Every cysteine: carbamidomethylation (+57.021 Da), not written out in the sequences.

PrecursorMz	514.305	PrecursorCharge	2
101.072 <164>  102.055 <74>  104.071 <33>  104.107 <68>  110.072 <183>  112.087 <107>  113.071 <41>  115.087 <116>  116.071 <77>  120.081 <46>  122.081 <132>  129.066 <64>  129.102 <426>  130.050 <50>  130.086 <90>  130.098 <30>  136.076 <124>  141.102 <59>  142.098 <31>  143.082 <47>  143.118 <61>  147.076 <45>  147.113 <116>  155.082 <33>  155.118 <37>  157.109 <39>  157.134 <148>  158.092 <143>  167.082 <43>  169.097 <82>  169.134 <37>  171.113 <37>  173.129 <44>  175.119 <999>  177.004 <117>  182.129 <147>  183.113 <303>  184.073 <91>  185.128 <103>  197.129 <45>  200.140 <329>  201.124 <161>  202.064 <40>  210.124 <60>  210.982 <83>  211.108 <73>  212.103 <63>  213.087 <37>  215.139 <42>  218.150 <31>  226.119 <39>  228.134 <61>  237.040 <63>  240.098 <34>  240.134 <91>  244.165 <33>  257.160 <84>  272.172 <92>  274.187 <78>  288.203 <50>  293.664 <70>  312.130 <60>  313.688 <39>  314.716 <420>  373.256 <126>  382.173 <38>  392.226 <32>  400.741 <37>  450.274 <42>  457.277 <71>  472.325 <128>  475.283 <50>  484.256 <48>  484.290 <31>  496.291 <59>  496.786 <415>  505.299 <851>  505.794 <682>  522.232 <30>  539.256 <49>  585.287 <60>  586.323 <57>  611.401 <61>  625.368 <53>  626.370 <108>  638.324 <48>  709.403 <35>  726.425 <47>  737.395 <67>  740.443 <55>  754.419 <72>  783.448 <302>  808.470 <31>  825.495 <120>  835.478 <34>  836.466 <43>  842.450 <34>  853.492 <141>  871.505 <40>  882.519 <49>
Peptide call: QVGDRVVVR (0.99)
Modified residues: none
Molecular formula: C43H78N16O13
Calculated mass: 1026.5934 Da
Intensity explained: 51%
Backbone bonds with an ion: 7 of 8
Species: Macrostomum lignano
Stretches of unproven order: G3-D4
Fragment matches:
175.12 → y_1 +R
274.19 → y_2 +V
373.26 → y_3 +V
472.33 → y_4 +V
314.72 → y_5²⁺ +R
400.74 → y_7²⁺ +GD
450.27 → y_8²⁺ +V
228.13 → b_2 +QV
754.42 → b_7
853.49 → b_8 +V
157.11 → y_1-H2O
158.09 → y_1-NH3
611.40 → y_5-NH3
726.43 → y_6-NH3
783.45 → y_7-NH3
392.23 → y_7-NH3²⁺
882.52 → y_8-NH3
210.12 → b_2-H2O
211.11 → b_2-NH3
382.17 → b_4-H2O
539.26 → b_5-NH3
638.32 → b_6-NH3
737.40 → b_7-NH3
835.48 → b_8-H2O
836.47 → b_8-NH3
101.07 → a_1
200.14 → a_2
257.16 → a_3
825.50 → a_8
505.30 → precursor-H2O²⁺
505.79 → precursor-NH3²⁺
112.09 → Imm-R-NH3

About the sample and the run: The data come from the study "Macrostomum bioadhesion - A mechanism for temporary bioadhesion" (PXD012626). Organism of origin: Macrostomum lignano. Sample conditions: strain: DV1. Proteolysis was carried out with trypsin. The peptide ions were fragmented by HCD; the mass spectrometer was Q Exactive.